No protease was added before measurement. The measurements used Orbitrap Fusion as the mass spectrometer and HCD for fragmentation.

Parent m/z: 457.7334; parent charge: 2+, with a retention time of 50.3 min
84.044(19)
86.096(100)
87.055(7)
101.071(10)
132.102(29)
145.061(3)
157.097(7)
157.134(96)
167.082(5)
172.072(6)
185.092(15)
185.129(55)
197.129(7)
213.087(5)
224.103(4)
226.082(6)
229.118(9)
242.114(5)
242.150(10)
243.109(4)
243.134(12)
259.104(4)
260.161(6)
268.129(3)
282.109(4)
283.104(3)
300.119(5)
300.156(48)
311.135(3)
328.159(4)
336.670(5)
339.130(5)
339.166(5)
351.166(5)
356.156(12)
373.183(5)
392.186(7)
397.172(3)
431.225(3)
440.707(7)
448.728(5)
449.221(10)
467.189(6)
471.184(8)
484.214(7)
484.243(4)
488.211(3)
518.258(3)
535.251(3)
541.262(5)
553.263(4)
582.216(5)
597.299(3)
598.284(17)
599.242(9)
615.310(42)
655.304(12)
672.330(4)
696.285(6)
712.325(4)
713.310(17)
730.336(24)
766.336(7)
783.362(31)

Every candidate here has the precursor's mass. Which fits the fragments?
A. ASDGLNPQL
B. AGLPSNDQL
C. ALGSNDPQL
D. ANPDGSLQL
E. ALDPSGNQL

Option E. Matched b and y ions: 4 for A, 5 for B, 7 for C, 4 for D and 12 for E.

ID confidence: high, 99%
Identified fragments: 84.044 -> imm Q-NH3, 86.096 -> imm L/I, 87.055 -> imm N, 101.071 -> imm Q, 132.102 -> y1, 145.061 -> internal SG, 157.097 -> internal PS-CO, 157.134 -> a2, 167.082 -> internal PS-H2O, 172.072 -> internal GN, 185.092 -> internal PS, 185.129 -> b2, 213.087 -> internal DP, 224.103 -> internal PSG-H2O, 229.118 -> internal LD, 242.114 -> internal PSG, 242.150 -> y2-H2O, 243.109 -> internal NQ, 243.134 -> y2-NH3, 259.104 -> internal SGN, 260.161 -> y2, 282.109 -> internal DPS-H2O, 300.119 -> internal DPS, 300.156 -> b3, 356.156 -> internal PSGN, 431.225 -> y4, 448.728 -> precursor-H2O++, 449.221 -> precursor-NH3++, 484.214 -> internal PSGNQ, 484.243 -> b5, 518.258 -> y5, 541.262 -> b6, 597.299 -> y6-H2O, 598.284 -> y6-NH3, 615.310 -> y6, 655.304 -> b7, 712.325 -> y7-H2O, 713.310 -> y7-NH3, 730.336 -> y7, 766.336 -> b8-NH3, 783.362 -> b8